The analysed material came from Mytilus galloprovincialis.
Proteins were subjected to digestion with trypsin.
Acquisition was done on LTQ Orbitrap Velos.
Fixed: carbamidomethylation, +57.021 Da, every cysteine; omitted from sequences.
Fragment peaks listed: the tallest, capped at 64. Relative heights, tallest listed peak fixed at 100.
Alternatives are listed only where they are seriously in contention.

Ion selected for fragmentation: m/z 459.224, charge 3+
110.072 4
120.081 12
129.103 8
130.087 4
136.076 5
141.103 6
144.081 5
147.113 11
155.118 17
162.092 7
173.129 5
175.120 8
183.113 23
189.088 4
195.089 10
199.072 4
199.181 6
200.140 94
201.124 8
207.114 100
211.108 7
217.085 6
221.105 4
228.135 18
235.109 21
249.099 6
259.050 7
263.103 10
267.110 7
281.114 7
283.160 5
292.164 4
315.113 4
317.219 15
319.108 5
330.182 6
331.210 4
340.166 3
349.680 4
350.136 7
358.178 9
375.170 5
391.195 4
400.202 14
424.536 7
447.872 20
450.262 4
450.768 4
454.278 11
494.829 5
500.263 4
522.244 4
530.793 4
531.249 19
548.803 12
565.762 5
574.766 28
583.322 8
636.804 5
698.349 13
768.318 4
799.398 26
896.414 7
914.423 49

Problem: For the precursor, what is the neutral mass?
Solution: Using (m/z − 1.00728) × 3, the mass is 1374.650 Da.

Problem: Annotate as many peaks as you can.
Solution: 147.113 -> y(1) +K | 317.219 -> y(3) +GL | 454.278 -> y(4) +H | 583.322 -> y(5) +E | 292.164 -> y(5)++ | 698.349 -> y(6) +D | 349.680 -> y(6)++ | 799.398 -> y(7) +T | 400.202 -> y(7)++ | 914.423 -> y(8) +D | 531.249 -> y(9)++ +F | 574.766 -> y(10)++ +S | 228.135 -> b(2) +NL | 129.103 -> y(1)-H2O | 130.087 -> y(1)-NH3 | 283.160 -> y(5)-H2O++ | 391.195 -> y(7)-H2O++ | 896.414 -> y(8)-H2O | 522.244 -> y(9)-H2O++ | 565.762 -> y(10)-H2O++ | 211.108 -> b(2)-NH3 | 200.140 -> a(2) | 173.129 -> internal LS-CO | 183.113 -> internal LS-H2O | 195.089 -> internal HG | 201.124 -> internal LS | 207.114 -> internal SF-CO | 235.109 -> internal SF | 249.099 -> internal EH-H2O | 263.103 -> internal FD | 267.110 -> internal EH | 350.136 -> internal SFD | 110.072 -> immonium H | 120.081 -> immonium F

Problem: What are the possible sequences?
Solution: NLSFDTDEHGLK - 99%

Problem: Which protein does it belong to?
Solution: Nucleolin (MGAL_10B047439, A0A8B6EPX2), residues 429 to 440.

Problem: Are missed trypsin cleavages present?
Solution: None were missed.

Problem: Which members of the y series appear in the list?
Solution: y1, y3, y4, y5, y6, y7, y8, y9 and y10.